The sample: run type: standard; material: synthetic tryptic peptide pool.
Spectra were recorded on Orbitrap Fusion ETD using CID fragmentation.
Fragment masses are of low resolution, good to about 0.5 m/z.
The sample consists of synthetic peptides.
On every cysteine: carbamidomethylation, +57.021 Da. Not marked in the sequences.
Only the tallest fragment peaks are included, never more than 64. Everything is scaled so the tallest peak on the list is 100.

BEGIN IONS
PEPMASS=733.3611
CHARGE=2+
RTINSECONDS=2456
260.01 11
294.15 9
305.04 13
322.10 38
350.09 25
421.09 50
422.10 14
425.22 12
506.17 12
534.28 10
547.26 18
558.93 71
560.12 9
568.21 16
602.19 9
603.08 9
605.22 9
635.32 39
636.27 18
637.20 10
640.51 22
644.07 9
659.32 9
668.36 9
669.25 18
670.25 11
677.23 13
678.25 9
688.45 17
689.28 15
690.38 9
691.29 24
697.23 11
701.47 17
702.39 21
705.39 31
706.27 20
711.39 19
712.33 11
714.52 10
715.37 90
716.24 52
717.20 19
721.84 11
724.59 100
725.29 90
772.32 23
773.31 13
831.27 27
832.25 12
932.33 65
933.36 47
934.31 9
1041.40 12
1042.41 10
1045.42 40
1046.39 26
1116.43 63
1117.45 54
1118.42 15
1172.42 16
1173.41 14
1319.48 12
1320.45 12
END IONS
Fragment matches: 294.15 = y2+ +FK, 425.22 = y3+ +M, 635.32 = y5+ +PL, 772.32 = y6+ +H, 932.33 = y7+ +C, 1045.42 = y8+ +I, 1116.43 = y9+ +A, 558.93 = y9++, 640.51 = y10++ +Y, 350.09 = b2+ +WY, 421.09 = b3+ +A, 534.28 = b4+ +I, 831.27 = b6+ +CH, 1041.40 = b8+ +PL, 1172.42 = b9+ +M, 1319.48 = b10+ +F, 322.10 = a2+, 506.17 = a4+, 724.59 = precursor-H2O++, 725.29 = precursor-NH3++, 422.10 = b3+ isotope, 636.27 = y5+ isotope, 773.31 = y6+ isotope, 832.25 = b6+ isotope, 933.36 = y7+ isotope, 1042.41 = b8+ isotope, 1046.39 = y8+ isotope, 1117.45 = y9+ isotope, 1173.41 = b9+ isotope, 1320.45 = b10+ isotope
Peptide call: WYAICHPLMFK
ID confidence: firm, 99%
Modifications: only the fixed ones
Calculated mass: 1464.7046 Da
Precursor mass error: +2.1 ppm
Share of listed intensity explained: 62%
Cleavages seen: 9 of 10
Residues whose order the peaks leave open: P7-L8